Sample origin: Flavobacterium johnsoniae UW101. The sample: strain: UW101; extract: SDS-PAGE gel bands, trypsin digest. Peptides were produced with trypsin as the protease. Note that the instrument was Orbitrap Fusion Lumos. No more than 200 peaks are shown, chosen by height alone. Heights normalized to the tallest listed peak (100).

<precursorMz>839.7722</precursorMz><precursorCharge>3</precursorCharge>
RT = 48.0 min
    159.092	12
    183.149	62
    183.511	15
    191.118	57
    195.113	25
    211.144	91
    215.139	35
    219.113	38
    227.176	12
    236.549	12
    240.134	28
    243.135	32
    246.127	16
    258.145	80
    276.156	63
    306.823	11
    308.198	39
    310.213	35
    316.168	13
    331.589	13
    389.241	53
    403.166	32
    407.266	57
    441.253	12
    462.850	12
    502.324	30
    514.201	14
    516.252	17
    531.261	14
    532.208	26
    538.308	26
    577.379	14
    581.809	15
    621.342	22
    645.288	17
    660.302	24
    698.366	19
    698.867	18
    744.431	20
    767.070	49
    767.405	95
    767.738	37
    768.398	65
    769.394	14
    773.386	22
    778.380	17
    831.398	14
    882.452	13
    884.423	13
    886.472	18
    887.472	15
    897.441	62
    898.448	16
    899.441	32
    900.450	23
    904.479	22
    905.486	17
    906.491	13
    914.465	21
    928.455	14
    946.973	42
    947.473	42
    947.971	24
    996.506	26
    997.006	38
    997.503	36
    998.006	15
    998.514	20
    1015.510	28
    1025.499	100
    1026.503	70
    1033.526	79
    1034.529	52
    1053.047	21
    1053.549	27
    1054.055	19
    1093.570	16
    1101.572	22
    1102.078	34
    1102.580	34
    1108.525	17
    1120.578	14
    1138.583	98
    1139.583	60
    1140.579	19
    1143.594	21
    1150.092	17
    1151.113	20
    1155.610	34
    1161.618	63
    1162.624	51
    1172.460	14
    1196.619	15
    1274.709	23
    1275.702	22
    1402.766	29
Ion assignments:
276.16 y2+
389.24 y3+
502.32 y4+
904.48 y7+
1033.53 y8+
1161.62 y9+
1274.71 y10+
1402.77 y11+
946.97 y15++
996.51 y16++
1053.05 y17++
1101.57 y18++
1150.09 y19++
767.07 y19+++
219.11 b2+
316.17 b3+
258.15 y2-H2O+
886.47 y7-H2O+
1015.51 y8-H2O+
191.12 a2+
308.20 int. PPL
310.21 int. PLV
403.17 int. EC[Carbamidomethyl]L
407.27 int. PPLV
441.25 int. PLVM
516.25 int. C[Carbamidomethyl]LEI
531.26 int. IKEC[Carbamidomethyl]
532.21 int. EC[Carbamidomethyl]LE
538.31 int. PPLVM
767.41 y19+++ isotope
767.74 y19+++ 2nd isotope
887.47 y7-H2O+ isotope
905.49 y7+ isotope
906.49 y7+ 2nd isotope
947.47 y15++ isotope
947.97 y15++ 2nd isotope
997.01 y16++ isotope
997.50 y16++ 2nd isotope
998.01 y16++ 3rd isotope
1034.53 y8+ isotope
1053.55 y17++ isotope
1054.06 y17++ 2nd isotope
1102.08 y18++ isotope
1102.58 y18++ 2nd isotope
1162.62 y9+ isotope
1275.70 y10+ isotope
Candidate sequences:
  FAPPLVMTEEQIKEC[Carbamidomethyl]LEIIEK, probability 0.99
Mods: carbamidomethylation on C15; Formula: C113H185N25O35S2; Monoisotopic mass: 2516.2906 Da; Mass error: +1.6 ppm; Matched intensity: 54%; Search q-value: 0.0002; Protein match: ornithine aminotransferase (Fjoh_4657, A5FAX1); Protein's organism: Flavobacterium johnsoniae; Precursor neutral mass: 2516.295 Da